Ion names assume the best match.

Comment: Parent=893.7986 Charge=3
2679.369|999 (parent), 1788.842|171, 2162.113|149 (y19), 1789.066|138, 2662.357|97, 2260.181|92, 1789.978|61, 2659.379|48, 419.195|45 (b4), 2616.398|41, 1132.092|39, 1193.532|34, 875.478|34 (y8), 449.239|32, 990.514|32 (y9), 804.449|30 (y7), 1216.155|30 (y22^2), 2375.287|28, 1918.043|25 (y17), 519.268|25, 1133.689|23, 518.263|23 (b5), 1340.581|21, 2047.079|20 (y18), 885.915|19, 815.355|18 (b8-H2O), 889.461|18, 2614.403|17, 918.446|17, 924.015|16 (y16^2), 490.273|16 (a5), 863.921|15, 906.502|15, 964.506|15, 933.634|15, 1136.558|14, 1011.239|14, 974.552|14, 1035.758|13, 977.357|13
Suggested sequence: M[+15.9949]TGLVDEAIDTK[+86.0368]SLLDASEEAIKK
Certainty: 0.35
Precursor neutral mass: 2678.374 Da

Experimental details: The sample was obtained from Mus musculus. Proteolytic enzyme: trypsin. Acquisition was done on timsTOF Pro. Charge deconvolution was applied to those fragments whose charge was readable.